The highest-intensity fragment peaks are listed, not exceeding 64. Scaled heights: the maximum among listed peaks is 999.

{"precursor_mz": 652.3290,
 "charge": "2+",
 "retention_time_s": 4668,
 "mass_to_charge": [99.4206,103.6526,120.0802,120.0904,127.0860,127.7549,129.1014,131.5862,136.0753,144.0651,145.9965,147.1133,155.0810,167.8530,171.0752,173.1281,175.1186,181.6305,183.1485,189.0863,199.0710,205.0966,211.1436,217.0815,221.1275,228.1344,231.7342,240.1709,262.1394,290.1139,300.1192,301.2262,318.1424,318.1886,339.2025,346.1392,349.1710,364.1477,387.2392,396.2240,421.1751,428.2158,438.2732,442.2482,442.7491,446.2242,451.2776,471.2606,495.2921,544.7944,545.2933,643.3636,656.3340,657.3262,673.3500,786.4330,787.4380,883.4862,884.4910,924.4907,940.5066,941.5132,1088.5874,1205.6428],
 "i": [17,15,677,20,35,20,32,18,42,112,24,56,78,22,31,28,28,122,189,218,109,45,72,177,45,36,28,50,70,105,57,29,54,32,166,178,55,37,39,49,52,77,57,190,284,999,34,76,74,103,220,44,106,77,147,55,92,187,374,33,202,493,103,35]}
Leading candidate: DTFGPIQVPSDK
Reliability: high
Modifications: none | Calculated mass: 1302.6456 Da
Annotation:
ion	m/z
y4	446.2242
imm. F	120.0802
y5	545.2933
a2	189.0863
y9	940.5066
y8^2	442.2482
int. PI-28	183.1485
y8	883.4862
b3-18	346.1392
b2	217.0815
int. PIQ	339.2025
y6	673.3500
b2-18	199.0710
int. GP	155.0810
y4-18	428.2158
int. PI	211.1436
y2	262.1394
int. PIQV	438.2732
int. PSD	300.1192
y1	147.1133
y3	349.1710
y7	786.4330
b4	421.1751
int. GPIQ	396.2240
int. FG	205.0966
b3	364.1477
int. QV	228.1344
int. GP-28	127.0860
y1-18	129.1014

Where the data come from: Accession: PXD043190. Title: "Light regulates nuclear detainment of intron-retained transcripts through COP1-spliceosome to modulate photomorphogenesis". The sample was taken from Arabidopsis thaliana. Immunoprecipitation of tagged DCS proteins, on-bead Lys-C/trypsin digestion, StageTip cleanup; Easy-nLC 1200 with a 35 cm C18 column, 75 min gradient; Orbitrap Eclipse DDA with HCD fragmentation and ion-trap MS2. The sample: genotype: DCS1 overexpression (YFP tag); treatment: immunoprecipitation bait DCS1 (YFP tag). The protein sample was treated with trypsin for digestion. Tandem mass spectra were obtained by HCD.